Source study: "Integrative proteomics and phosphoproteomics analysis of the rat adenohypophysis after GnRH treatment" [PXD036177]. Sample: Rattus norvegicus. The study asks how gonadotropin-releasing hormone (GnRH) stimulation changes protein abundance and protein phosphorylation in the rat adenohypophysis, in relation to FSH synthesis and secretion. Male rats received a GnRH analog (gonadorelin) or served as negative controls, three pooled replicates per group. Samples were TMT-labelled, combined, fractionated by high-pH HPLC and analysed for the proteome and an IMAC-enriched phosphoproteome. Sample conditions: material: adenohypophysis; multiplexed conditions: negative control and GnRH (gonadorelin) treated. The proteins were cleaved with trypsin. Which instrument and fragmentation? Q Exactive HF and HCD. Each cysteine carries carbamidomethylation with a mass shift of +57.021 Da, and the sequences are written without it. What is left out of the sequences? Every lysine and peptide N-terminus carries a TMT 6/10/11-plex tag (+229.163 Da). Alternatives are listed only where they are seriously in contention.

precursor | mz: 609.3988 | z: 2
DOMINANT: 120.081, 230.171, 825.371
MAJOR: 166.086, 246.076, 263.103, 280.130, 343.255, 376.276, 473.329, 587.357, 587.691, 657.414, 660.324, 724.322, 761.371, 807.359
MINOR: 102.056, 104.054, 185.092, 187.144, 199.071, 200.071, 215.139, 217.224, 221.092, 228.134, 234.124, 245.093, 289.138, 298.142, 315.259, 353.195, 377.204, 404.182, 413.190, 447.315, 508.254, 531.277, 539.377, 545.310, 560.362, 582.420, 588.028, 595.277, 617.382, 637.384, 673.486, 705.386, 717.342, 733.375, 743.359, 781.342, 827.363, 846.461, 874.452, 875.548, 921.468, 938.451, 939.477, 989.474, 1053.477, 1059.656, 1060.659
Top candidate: LSDLIAK [uncertain]; else ISDILAK [outside chance]; else ISDLLAK [outside chance]
The sequence fits with Ile and with Leu.
Annotation, assuming the first:
| m/z | ion |
|---|---|
| 230.171 | intact tag |
| 315.259 | a1 |
| 343.255 | b1 |
| 376.276 | y1 |
| 447.315 | y2 |
| 545.310 | b3 |
| 673.486 | y4 |
| 875.548 | y6 |
Looks chimeric with: M(+15.99)MSETLNF, charge 2, m/z 609.29; its peaks: y1 166.086, y2 280.130, b3 595.277, b4 724.322, b5 825.371, b6 938.451